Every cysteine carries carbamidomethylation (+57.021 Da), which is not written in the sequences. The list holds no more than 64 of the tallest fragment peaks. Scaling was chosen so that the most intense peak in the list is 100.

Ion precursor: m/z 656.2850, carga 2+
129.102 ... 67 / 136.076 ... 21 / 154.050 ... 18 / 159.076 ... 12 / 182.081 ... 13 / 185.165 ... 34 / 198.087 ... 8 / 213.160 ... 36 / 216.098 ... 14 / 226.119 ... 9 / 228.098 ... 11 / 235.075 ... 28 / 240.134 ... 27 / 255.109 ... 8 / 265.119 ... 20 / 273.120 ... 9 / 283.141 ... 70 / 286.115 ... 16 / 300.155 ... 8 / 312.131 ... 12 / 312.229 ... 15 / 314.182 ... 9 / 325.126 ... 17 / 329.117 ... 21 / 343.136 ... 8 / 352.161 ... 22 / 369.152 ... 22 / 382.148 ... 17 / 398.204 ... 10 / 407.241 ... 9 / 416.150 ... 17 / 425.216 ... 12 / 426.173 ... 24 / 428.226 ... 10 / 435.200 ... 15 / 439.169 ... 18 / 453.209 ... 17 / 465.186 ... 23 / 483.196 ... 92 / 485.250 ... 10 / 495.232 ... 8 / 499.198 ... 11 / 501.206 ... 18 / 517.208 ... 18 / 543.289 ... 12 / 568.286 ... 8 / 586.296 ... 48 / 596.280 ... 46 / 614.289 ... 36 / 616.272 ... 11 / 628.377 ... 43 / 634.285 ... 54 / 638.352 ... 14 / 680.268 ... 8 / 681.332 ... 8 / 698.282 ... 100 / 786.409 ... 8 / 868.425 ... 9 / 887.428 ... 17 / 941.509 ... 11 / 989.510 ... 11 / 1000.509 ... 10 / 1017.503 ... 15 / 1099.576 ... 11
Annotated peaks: 182.081 [y1 +Y] | 329.117 [y2 +M[Oxidation]] | 416.150 [y3 +S] | 698.282 [y6 +PGQ] | 159.076 [b2 +TG] | 216.098 [b3 +G] | 273.120 [b4 +G] | 501.206 [b8] | 614.289 [b9 +I] | 265.119 [y2-CH4SO] | 634.285 [y6-CH4SO] | 680.268 [y6-H2O] | 198.087 [b3-H2O] | 255.109 [b4-H2O] | 312.131 [b5-H2O] | 369.152 [b6-H2O] | 426.173 [b7-H2O] | 483.196 [b8-H2O] | 596.280 [b9-H2O] | 586.296 [a9] | 283.141 [PGQ internal] | 517.208 [PGQSM[Oxidation] internal] | 136.076 [Imm-Y]
Candidates, best first:
1) TGGGGGGGIPGQSM[Oxidation]Y | 0.99
PTMs: oxidation on M14 | Elemental formula: C53H82N16O21S | Monoisotopic mass: 1310.5561 Da | Matched intensity: 51% | Source protein: Sperm-Specific family, class Q (ssq-2, Q23057) | Location: 370-384 | Order taken from the database: T1-G2, P10-Q12

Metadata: The sample comes from Caenorhabditis elegans. Recorded for this sample: strain: syp-4::ha(ie29); gfp::cosa-1(meIs8); genotype: HA-tagged SYP-4, GFP-tagged COSA-1; material: meiotic nuclei from germline; time: young adult (48 hours after L1); medium: peptone-enriched nematode growth medium with E. coli OP50; treatment: bait: anti-HA antibody (SYP-4::HA); extract: anti-HA immunoprecipitation, in-gel digestion. The digesting enzyme was chymotrypsin.